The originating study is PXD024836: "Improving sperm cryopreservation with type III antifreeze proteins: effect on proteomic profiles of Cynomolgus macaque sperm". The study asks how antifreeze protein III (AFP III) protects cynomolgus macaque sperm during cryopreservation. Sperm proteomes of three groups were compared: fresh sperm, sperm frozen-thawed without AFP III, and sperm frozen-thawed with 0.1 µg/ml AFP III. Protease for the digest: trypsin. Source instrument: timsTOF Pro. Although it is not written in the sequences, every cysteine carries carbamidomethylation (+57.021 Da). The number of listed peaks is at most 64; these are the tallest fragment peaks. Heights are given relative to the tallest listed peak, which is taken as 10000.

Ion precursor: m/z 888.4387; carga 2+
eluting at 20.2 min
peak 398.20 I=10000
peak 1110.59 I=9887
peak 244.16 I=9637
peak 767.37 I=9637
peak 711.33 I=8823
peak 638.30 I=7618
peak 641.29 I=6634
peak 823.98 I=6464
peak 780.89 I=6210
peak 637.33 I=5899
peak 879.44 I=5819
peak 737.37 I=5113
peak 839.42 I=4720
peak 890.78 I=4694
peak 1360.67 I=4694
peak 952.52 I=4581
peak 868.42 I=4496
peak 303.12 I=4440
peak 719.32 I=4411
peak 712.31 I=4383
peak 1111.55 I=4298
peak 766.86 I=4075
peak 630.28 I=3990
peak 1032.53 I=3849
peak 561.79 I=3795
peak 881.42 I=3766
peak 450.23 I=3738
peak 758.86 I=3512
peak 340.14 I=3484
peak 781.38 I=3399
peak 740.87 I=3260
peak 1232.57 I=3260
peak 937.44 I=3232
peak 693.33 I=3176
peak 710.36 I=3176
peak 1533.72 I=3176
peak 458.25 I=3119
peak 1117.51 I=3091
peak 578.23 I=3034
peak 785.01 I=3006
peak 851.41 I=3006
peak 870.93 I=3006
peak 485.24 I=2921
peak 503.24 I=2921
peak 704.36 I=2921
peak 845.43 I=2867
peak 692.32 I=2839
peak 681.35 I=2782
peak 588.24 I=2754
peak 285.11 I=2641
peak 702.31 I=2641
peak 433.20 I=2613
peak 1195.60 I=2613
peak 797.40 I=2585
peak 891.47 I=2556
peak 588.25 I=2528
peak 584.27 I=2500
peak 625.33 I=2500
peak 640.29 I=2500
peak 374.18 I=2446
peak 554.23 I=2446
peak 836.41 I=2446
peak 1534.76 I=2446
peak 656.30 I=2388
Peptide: SQSLSYASLKAGSHDPK (strong)
Mods: none
Calculated monoisotopic mass: 1774.8850 Da
Intensity explained: 41%
Backbone bonds with an ion: 10 of 16
Stretches of unproven order: S1-Q2, A7-S8, G12-D15, P16-K17
Fragment annotation: 244.16: y2; 285.11: b3-H2O; 303.12: b3; 398.20: b4-H2O; 485.24: b5-H2O; 503.24: b5; 637.33: y12++; 640.29: y6; 693.33: y7-H2O; 711.33: y7; 719.32: b7-H2O; 737.37: y14++; 766.86: b15++; 780.89: y15++; 836.41: y16-NH3++; 839.42: y8; 879.44: prec-H2O++; 937.44: b9; 952.52: y9; 1110.59: y11; 1360.67: y13